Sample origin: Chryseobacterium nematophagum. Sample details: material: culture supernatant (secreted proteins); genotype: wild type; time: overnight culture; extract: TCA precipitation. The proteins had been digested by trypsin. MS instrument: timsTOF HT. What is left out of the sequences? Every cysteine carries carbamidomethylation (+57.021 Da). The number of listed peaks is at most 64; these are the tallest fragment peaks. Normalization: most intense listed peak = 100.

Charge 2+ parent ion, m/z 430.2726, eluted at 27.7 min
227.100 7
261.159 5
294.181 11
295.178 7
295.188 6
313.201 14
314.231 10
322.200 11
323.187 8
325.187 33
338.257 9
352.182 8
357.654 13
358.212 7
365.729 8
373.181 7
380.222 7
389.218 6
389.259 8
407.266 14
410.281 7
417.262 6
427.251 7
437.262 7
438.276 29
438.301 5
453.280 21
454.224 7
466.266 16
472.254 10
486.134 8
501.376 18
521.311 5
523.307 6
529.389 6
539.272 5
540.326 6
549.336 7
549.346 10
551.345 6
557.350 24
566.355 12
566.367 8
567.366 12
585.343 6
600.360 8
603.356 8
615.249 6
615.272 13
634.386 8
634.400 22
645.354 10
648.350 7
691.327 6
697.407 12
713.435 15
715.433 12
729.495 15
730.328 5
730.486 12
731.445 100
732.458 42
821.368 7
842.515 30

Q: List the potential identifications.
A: KPLNIFK
Posterior probability: 0.99
Could also be: none

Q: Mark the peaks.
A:
m/z 731.445: y6
m/z 325.187: int(PLN)
m/z 453.280: b4
m/z 713.435: b6
m/z 407.266: y3
m/z 294.181: y2
m/z 566.367: b5
m/z 634.386: y5
m/z 549.336: b5-17
m/z 585.343: int(PLNIF)
m/z 261.159: y4^2+
m/z 521.311: y4

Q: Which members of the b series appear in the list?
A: b4, b5 and b6.

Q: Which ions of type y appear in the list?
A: y2, y3, y4, y5 and y6.

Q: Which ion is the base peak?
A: The ion at m/z 731.445 is y6, corresponding to the last 6 residues (PLNIFK), charge 1+.